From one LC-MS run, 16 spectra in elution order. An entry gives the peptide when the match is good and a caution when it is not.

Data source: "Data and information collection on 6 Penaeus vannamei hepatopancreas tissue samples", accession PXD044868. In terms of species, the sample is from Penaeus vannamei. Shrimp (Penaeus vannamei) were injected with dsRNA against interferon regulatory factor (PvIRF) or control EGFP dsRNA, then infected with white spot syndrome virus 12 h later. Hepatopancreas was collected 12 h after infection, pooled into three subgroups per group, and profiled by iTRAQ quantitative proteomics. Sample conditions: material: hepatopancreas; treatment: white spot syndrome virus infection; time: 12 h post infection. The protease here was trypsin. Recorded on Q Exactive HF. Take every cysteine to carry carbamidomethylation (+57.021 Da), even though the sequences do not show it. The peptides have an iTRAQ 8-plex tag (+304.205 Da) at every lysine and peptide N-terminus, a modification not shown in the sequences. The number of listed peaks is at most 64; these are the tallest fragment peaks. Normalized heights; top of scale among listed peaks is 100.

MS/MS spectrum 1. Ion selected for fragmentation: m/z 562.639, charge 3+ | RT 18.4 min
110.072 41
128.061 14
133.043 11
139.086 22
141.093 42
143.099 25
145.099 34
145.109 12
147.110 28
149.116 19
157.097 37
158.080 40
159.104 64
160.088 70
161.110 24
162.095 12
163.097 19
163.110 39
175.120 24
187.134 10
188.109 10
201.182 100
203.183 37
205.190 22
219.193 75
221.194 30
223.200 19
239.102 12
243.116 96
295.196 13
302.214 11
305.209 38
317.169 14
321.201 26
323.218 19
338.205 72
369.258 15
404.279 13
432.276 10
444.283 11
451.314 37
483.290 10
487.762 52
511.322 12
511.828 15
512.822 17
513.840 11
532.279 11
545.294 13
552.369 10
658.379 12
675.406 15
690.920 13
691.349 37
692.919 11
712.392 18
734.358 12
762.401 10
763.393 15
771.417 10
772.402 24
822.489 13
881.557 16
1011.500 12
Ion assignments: y1 451.31, y2 552.37, y3 712.39, y6 1011.50, b1 404.28, b3 675.41, b3++ 338.21, b6++ 487.76, b3-NH3 658.38, immonium C(cam) 133.04, tag ion 305.21
Match: VRDPSDCTK (probable)
Calculated mass: 1684.9028 Da | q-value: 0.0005 | From protein: Peritrophin-44-like protein (C7M84_008579, A0A3R7MCS0) | Measured neutral mass: 1684.895 Da | Order not shown by the fragments: R2-D3, P4-D6

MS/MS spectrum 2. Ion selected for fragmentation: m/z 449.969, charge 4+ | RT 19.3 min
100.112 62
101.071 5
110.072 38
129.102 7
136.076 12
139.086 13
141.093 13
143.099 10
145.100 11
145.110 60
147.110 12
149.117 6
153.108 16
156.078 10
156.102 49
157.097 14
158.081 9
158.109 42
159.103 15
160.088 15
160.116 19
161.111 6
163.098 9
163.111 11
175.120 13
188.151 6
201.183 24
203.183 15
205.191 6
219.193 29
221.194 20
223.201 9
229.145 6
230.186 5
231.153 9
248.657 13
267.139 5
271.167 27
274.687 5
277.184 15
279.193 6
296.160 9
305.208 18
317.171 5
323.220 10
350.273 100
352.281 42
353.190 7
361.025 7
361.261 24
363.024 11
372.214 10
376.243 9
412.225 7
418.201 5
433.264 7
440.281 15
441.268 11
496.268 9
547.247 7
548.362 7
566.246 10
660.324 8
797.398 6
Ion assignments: y1 175.12, y3 418.20, y4 547.25, y5 660.32, y6 797.40, y9++ 566.25, immonium H 110.07, immonium Y 136.08
Match: TYPSSCHLENER (probable)
Calculated mass: 1795.8466 Da | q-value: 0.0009 | From protein: KPI2 (I3RMR8) | Measured neutral mass: 1795.847 Da | Order not shown by the fragments: T1-P3, S4-C6, N10-E11

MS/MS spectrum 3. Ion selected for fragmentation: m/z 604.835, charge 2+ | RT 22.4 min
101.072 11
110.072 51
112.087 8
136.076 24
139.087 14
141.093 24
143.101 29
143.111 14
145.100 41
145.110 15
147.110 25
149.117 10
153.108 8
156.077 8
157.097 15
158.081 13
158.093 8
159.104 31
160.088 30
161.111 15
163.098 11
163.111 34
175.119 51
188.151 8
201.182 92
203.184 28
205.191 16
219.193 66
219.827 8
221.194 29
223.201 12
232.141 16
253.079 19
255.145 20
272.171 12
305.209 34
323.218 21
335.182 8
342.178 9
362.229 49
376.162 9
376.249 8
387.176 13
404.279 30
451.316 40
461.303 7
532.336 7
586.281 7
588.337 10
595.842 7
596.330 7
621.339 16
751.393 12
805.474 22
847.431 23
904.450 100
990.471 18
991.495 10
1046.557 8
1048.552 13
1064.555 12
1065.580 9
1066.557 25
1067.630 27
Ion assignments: y1 175.12, y2 272.17, y5 621.34, y7 847.43, b1 362.23, b3 588.34, b4 751.39, y1-NH3 158.09, y2-NH3 255.15, y3-NH3 342.18, precursor-NH3++ 596.33, immonium R-NH3 112.09, immonium Y 136.08
Match: GPEYVSPR (confident)
Calculated mass: 1207.6504 Da | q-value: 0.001 | From protein: Splicing factor 3B subunit 1 (C7M84_005066, A0A423TIU1) | Measured neutral mass: 1207.655 Da | Order not shown by the fragments: P2-E3, V5-S6

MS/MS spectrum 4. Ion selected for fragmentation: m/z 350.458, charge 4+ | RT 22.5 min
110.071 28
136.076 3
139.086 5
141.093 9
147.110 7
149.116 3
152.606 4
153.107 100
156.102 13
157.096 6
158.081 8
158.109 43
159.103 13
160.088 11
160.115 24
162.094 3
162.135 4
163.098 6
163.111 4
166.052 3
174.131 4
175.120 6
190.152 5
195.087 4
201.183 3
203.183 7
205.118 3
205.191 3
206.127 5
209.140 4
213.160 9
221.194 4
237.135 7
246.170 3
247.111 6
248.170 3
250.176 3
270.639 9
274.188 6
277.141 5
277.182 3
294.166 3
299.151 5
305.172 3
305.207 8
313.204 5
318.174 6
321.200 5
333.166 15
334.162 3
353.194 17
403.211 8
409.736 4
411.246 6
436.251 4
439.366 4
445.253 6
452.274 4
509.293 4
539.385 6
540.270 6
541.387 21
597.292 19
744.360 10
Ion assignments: y1 175.12, y2 274.19, y3 411.25, y3++ 206.13, b3++ 353.19, b4++ 409.74, b5++ 445.25, b5-H2O++ 436.25, immonium H 110.07
Match: REDLAVHVR (probable)
Calculated mass: 1397.8046 Da | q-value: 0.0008 | From protein: HECT-type E3 ubiquitin transferase (C7M84_008161, A0A423TA74) | Measured neutral mass: 1397.803 Da | Order not shown by the fragments: R1-D3

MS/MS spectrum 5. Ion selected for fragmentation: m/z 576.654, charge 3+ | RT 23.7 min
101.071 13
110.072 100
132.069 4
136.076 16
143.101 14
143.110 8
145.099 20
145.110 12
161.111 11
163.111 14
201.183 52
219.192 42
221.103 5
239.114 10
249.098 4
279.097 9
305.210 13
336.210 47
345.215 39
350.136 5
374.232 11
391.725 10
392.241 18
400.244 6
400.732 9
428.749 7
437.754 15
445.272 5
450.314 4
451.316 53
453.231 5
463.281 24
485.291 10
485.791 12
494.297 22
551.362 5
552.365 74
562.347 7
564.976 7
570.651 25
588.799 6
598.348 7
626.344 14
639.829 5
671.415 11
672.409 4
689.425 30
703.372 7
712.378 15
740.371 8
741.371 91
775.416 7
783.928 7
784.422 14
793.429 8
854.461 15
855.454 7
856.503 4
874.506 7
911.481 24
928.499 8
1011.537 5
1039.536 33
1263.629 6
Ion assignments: y1 451.32, y2 552.37, y3 689.43, y3++ 345.22, y5 874.51, y5++ 437.75, y6++ 494.30, b1 392.24, b2 463.28, b3 626.34, b4 741.37, b5 854.46, b6 911.48, b7 1039.54, b8++ 588.80, y3-H2O 671.42, y3-H2O++ 336.21, y4-H2O++ 400.24, y4-NH3++ 400.73, y5-H2O 856.50, y5-H2O++ 428.75, y6-H2O++ 485.29, b2-H2O 445.27, a3 598.35, a7 1011.54, precursor-H2O+++ 570.65, internal-HT-H2O 221.10, internal-HT 239.11, internal-YD 279.10, internal-AYD 350.14, immonium Q 101.07, immonium H 110.07, immonium Y 136.08, tag ion 305.21, y6-H2O++ isotope 485.79
Match: SAYDLGQHTK (confident)
Calculated mass: 1726.9464 Da | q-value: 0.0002 | From protein: Putative glycine--tRNA ligase (C7M84_013897, A0A3R7Q420) | Measured neutral mass: 1726.940 Da | Order not shown by the fragments: none

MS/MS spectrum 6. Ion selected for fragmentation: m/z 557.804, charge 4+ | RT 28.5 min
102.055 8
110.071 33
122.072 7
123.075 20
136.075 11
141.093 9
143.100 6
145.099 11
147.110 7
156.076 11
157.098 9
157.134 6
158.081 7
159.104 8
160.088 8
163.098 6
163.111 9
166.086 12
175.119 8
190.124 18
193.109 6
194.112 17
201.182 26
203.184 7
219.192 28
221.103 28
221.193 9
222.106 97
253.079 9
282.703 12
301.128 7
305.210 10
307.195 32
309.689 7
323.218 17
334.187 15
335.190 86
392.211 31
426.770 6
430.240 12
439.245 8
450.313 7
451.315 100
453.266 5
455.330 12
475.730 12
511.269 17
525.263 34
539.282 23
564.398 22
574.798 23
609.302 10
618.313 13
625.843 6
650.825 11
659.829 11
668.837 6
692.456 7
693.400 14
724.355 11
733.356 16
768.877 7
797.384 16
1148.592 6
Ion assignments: y1 451.32, y2 564.40, y2++ 282.70, y4 692.46, b5++ 475.73, b6++ 525.26, b7 1148.59, b7++ 574.80, b8++ 618.31, b9++ 668.84, b10++ 733.36, b11++ 768.88, b12++ 797.38, b8-H2O++ 609.30, b9-H2O++ 659.83, b10-H2O++ 724.36, immonium E 102.06, immonium H 110.07, immonium Y 136.08, tag ion 305.21
Match: HYTDEVVSTEAGAIK (confident)
Calculated mass: 2227.1946 Da | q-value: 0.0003 | From protein: Proteasome subunit alpha type (C7M84_007756, A0A3R7QBK5) | Measured neutral mass: 2227.187 Da | Order not shown by the fragments: H1-E5

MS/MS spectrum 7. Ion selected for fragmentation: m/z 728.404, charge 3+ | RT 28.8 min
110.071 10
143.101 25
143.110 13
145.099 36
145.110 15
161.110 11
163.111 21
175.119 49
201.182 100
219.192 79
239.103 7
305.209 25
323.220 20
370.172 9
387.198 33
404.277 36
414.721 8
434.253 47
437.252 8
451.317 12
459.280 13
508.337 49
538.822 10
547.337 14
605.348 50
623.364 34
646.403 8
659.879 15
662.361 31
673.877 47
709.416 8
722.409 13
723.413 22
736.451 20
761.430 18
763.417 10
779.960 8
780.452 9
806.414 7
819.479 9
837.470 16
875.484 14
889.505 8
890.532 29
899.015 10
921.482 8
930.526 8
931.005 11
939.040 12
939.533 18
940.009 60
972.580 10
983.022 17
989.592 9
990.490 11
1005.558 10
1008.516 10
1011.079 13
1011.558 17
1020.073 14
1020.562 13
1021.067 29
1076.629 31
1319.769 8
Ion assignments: y1 175.12, y3 387.20, y5 890.53, y6 989.59, y7 1076.63, y7++ 538.82, y10 1319.77, y12++ 761.43, y14++ 875.48, b1 434.25, b2 547.34, b3 662.36, b4 763.42, b6 921.48, b7 1008.52, b12++ 899.02, y3-NH3 370.17, y5-NH3++ 437.25, y6-NH3 972.58, y9-NH3++ 623.36, b7-H2O 990.49, b13-NH3++ 939.04, precursor-H2O+++ 722.41, tag ion 305.21
Match: EIDTTGSVSVAKPDR (confident)
Calculated mass: 2182.2055 Da | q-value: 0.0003 | From protein: Putative zinc finger CCCH domain-containing protein 15-like (C7M84_017564, A0A3R7LU93) | Measured neutral mass: 2182.190 Da | Order not shown by the fragments: A11-K12, P13-D14

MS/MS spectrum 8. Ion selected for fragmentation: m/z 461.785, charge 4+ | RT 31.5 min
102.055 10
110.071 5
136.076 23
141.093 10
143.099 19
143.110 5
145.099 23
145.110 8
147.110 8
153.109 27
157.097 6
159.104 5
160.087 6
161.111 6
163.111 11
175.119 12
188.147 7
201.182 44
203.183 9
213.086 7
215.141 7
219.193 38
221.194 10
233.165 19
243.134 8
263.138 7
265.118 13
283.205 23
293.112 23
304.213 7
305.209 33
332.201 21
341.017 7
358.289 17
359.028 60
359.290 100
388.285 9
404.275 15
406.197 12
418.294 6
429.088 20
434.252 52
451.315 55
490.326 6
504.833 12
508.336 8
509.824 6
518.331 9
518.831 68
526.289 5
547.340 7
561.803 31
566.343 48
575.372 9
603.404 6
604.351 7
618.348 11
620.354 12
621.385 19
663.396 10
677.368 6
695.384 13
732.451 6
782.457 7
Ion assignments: y1 451.32, y2 566.34, y3 695.38, b1 434.25, b2 547.34, b3 604.35, b4++ 518.83, b5++ 575.37, y3-H2O 677.37, b4-H2O++ 509.82, internal-GKLE 732.45, immonium E 102.06, tag ion 305.21
Match: EIGKLEDK (confident)
Calculated mass: 1843.1183 Da | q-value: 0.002 | From protein: Putative collagen alpha-1(V) chain isoform X2 (C7M84_023331, A0A3R7MIH1) | Measured neutral mass: 1843.111 Da | Order not shown by the fragments: none

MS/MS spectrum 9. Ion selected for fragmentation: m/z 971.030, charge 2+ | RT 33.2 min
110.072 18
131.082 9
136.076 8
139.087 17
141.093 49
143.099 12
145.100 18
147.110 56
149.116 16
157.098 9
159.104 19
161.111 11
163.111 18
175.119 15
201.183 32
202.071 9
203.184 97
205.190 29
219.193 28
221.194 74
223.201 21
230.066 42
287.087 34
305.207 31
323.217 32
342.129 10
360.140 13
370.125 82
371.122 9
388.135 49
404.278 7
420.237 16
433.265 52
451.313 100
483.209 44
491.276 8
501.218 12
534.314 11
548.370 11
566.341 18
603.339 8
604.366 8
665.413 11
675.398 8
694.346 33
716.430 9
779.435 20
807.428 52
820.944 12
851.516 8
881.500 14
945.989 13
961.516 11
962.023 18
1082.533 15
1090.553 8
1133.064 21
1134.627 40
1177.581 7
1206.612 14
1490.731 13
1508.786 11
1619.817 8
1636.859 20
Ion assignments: y1 451.31, y2 566.34, y3 665.41, y5 851.52, y8 1134.63, y11 1508.79, b1 433.27, b2 534.31, b3 694.35, b4 807.43, b6 961.52, b7 1090.55, b8 1177.58, b11 1490.73, a4 779.44, precursor-H2O++ 962.02
Match: QTCLPGESVVDK (confident)
Calculated mass: 1940.0498 Da | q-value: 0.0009 | From protein: Uncharacterized protein (C7M84_006141, A0A3R7PS80) | Measured neutral mass: 1940.045 Da | Order not shown by the fragments: P5-G6

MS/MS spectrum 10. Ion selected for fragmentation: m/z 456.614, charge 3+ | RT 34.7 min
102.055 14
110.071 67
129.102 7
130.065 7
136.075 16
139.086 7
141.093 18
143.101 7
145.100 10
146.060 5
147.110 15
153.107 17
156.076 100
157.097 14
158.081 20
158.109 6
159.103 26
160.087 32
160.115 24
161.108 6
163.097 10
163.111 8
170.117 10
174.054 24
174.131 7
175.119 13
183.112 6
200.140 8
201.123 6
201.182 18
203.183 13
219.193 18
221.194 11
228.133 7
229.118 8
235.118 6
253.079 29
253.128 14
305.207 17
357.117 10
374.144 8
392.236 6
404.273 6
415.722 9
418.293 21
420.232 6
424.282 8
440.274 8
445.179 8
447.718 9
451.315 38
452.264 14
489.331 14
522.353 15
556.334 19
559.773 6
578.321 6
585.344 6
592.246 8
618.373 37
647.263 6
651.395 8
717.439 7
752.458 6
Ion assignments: y1 451.32, y2 522.35, y3 651.40, b1 418.29, b2 489.33, b3 618.37, b4 717.44, immonium E 102.06
Match: LAEVEAK (probable)
Calculated mass: 1366.8281 Da | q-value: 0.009 | Measured neutral mass: 1366.820 Da | Order not shown by the fragments: none

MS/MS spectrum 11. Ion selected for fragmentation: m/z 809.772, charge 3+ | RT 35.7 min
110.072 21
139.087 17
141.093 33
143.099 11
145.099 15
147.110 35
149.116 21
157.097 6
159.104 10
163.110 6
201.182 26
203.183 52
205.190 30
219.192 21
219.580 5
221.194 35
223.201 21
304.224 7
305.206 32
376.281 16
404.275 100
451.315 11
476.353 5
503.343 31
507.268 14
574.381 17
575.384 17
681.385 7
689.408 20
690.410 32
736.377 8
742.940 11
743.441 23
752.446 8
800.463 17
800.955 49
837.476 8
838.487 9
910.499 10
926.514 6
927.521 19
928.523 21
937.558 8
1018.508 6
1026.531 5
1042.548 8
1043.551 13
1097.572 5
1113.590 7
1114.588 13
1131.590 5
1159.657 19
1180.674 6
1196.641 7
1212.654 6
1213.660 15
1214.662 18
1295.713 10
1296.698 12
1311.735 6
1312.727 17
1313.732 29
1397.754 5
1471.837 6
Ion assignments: y11 1159.66, y12 1296.70, b2 507.27, b7 1018.51, b8 1131.59, b8-H2O 1113.59, immonium H 110.07
Match: SDPDAVELHPDAVVGHPVIR (possible)
Measured neutral mass: 2426.294 Da

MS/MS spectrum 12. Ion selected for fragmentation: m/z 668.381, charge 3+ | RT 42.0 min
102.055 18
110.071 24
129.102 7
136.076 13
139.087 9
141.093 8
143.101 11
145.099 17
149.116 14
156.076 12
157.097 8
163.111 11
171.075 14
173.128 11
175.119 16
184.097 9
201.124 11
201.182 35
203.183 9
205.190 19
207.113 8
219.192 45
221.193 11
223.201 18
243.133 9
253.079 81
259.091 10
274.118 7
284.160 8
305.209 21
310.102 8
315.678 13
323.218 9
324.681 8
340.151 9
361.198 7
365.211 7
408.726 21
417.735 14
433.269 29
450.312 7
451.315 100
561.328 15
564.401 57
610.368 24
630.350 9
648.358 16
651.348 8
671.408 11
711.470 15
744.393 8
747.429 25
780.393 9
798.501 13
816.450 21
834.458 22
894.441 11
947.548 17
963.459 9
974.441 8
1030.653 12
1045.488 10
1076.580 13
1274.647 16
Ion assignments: y1 451.32, y2 564.40, y3 711.47, y4 798.50, b1 433.27, b2 561.33, b3 648.36, b4 747.43, b5 834.46, b6 947.55, b7 1076.58, b3-H2O 630.35, b5-H2O 816.45, b9-H2O 1274.65, immonium E 102.06, tag ion 305.21
Match: QQSVSLEESFIK (confident)
Calculated mass: 2002.1196 Da | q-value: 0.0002 | From protein: Calcium-activated chloride channel regulator-1-like protein (A0A7U3TPT3) | Measured neutral mass: 2002.121 Da | Order not shown by the fragments: none

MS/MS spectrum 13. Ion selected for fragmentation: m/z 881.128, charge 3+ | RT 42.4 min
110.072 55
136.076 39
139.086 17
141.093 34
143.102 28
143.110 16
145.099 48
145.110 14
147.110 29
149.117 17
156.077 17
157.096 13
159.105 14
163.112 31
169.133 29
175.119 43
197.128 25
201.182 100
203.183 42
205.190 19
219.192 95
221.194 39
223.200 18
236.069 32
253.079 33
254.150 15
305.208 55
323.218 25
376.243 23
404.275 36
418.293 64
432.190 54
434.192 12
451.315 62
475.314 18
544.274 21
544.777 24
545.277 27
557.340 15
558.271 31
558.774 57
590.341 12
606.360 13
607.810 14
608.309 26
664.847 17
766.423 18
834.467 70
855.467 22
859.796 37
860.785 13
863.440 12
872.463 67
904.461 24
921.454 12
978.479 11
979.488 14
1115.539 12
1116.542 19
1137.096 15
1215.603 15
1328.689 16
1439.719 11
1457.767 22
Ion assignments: y1 175.12, y5 557.34, y14++ 904.46, b1 418.29, b2 475.31, b3 606.36, b5 834.47, y9-CH4SO 855.47, y14-CH4SO++ 872.46, precursor-CH4SO+++ 859.80
Match: LGMLDPDEKDSAGM(ox)PLTAR (probable)
Calculated mass: 2640.3712 Da | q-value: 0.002 | From protein: 1-Cys peroxiredoxin (C7M84_018764, A0A423SGR7) | Measured neutral mass: 2640.362 Da | Order not shown by the fragments: L4-D5, P6-M14, P15-A18

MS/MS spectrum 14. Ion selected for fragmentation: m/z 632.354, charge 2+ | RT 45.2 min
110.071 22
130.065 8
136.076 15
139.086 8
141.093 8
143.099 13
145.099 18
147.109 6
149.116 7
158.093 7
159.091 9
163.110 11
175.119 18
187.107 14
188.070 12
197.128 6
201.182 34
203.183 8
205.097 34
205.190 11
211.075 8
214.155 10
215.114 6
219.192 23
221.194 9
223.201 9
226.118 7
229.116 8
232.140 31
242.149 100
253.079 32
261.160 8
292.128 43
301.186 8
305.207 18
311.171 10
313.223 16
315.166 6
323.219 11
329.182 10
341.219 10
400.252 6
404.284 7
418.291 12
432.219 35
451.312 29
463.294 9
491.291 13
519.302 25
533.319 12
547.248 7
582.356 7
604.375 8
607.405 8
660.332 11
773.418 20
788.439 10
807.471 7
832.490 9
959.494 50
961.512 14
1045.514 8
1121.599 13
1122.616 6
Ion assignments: y1 175.12, y2 232.14, y4 432.22, y5 547.25, y6 660.33, y7 773.42, b1 491.29, b2 604.38, b4 832.49, y1-NH3 158.09, y2-NH3 215.11, a1 463.29, immonium W 159.09
Match: WLLDAEGR (confident)
Calculated mass: 1262.6926 Da | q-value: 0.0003 | From protein: Peptidase M60 domain-containing protein (C7M84_018893, A0A423SGC5) | Measured neutral mass: 1262.693 Da | Order not shown by the fragments: A5-E6

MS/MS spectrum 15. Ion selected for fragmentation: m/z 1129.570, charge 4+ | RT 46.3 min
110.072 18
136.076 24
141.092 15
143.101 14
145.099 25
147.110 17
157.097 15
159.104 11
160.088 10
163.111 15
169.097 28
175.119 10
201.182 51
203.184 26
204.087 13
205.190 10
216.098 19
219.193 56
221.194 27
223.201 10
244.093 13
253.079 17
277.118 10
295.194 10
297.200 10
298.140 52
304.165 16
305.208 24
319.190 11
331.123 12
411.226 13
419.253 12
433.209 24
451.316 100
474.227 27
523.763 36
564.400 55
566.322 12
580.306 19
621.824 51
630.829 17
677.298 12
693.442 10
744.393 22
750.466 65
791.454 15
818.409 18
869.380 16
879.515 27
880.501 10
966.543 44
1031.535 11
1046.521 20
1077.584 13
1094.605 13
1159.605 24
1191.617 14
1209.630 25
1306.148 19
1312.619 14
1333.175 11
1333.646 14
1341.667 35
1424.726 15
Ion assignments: y1 451.32, y2 564.40, y3 693.44, y4 750.47, y5 879.52, y6 966.54, y7 1094.61, y8 1209.63, y10 1424.73, b1 419.25, b2 566.32, b4 818.41, b5++ 474.23, b6 1046.52, b6++ 523.76, b7 1159.61, b7++ 580.31, b8++ 630.83, b10++ 744.39, y7-NH3 1077.58, y8-H2O 1191.62, b8-H2O++ 621.82, internal-AP 169.10, internal-SQ 216.10, internal-QD 244.09, internal-EAP 298.14, internal-SQD 331.12, internal-PAEL 411.23, immonium H 110.07
Match: NFHDEVITINLNVNHTVDTEAPAELSQDQSEGELK (confident)
Calculated mass: 4514.2663 Da | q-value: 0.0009 | Measured neutral mass: 4514.251 Da | Order not shown by the fragments: H3-D4, I9-N10, L11-L25, S26-Q27

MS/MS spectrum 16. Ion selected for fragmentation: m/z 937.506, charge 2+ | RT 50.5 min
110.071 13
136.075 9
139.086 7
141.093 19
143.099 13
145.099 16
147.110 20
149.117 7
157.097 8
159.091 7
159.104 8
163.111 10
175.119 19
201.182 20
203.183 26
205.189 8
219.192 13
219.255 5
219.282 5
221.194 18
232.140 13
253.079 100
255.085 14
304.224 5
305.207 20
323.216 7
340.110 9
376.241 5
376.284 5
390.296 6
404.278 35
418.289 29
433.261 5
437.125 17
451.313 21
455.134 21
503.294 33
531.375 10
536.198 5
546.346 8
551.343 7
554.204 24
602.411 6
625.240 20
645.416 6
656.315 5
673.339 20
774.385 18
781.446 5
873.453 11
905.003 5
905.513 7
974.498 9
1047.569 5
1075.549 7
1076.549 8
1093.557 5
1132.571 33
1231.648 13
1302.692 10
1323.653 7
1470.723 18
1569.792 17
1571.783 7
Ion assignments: y1 175.12, y2 232.14, y5 503.29, y10 1093.56, y12 1323.65, y13 1470.72, b1 404.28, b2 551.34, b4 781.45, y10-H2O 1075.55, y10-NH3 1076.55, a1 376.28
Match: VFTEQFTVDASLGR (probable)
Calculated mass: 1872.9888 Da | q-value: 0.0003 | From protein: VWFA domain-containing protein (C7M84_015309, A0A423SR00) | Measured neutral mass: 1872.997 Da | Order not shown by the fragments: T3-E4, Q5-D9, A10-L12